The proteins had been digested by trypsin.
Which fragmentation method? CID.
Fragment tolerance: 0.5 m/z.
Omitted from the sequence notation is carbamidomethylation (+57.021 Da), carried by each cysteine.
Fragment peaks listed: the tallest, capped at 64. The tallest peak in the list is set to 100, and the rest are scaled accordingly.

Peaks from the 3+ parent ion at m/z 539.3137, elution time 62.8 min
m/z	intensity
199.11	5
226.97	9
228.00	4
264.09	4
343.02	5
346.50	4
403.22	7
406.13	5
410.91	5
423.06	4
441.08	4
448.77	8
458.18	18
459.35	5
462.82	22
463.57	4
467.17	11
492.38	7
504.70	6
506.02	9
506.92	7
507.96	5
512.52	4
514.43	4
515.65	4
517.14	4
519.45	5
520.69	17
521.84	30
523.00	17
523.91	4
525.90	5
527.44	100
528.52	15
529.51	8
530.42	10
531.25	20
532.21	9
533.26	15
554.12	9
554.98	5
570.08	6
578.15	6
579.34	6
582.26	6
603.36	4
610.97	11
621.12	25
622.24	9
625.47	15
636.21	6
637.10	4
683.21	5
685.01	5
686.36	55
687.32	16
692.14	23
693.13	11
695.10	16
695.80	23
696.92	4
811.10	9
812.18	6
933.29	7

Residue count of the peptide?
It has 14 residues.

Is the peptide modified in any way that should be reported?
No reportable modification.

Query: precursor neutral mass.
It comes to 1614.919 Da, via (m/z − 1.00728) × 3.

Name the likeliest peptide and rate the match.
1. LITLLEQINTQTTK [99%]

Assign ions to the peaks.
{"686.36": "y12-H2O++", "692.14": "y6", "695.80": "y12++", "462.82": "b8++", "458.18": "y8-H2O++", "533.26": "precursor-H2O+++", "625.47": "b11-H2O++", "693.13": "y6 13C", "467.17": "y8++", "226.97": "b2", "554.12": "b5", "933.29": "y8", "403.22": "y7++", "578.15": "y5", "199.11": "a2", "406.13": "b7++", "683.21": "b6", "441.08": "b4"}

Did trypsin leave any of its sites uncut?
None.

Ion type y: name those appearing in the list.
y5, y6, y7, y8 and y12.